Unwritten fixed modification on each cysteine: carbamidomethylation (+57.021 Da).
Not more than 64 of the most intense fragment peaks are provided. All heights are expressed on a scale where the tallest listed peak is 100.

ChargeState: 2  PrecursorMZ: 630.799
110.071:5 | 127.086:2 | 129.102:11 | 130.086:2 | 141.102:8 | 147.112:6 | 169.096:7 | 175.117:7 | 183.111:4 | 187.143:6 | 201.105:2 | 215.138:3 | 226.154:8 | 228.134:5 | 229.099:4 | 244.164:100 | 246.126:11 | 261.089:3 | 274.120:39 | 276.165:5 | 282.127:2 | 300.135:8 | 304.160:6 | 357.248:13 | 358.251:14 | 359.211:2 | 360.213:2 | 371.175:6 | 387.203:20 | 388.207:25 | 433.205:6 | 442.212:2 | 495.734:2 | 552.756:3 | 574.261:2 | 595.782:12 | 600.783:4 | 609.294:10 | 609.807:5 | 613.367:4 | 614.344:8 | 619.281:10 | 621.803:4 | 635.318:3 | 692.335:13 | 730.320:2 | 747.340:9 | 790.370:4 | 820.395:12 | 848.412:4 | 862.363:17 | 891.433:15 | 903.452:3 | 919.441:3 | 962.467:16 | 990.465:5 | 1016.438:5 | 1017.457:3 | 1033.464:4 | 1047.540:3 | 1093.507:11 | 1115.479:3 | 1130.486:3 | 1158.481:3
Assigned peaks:
y1 +R: 175.12
y2 +E: 304.16
y3 +E: 433.21
y4 +W: 619.28
y5 +Q: 747.34
y6 +D: 862.36
y7 +K[Carbamyl]: 1033.46
y8++ +N: 574.26
b2 +LN: 228.13
y5-NH3: 730.32
y7-NH3: 1016.44
y8-NH3: 1130.49
p-H2O++: 621.80
Candidate sequences: {"LNK[Carbamyl]DQWEER": "tentative, 40%"}

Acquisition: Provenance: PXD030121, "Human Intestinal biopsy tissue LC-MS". Species sampled: Homo sapiens. Proteomic analysis of colon biopsy tissue from ulcerative colitis patients, comparing responders and non-responders to infliximab, and severe versus mild disease without infliximab history. The aim is to identify candidate drug targets and predictors of non-response to infliximab. Sample details: material: colon biopsy tissue; clinical group: severe ulcerative colitis; treatment: none (no infliximab history). The sample was digested using trypsin. The instrument was Orbitrap Exploris 480, and the fragmentation method was HCD.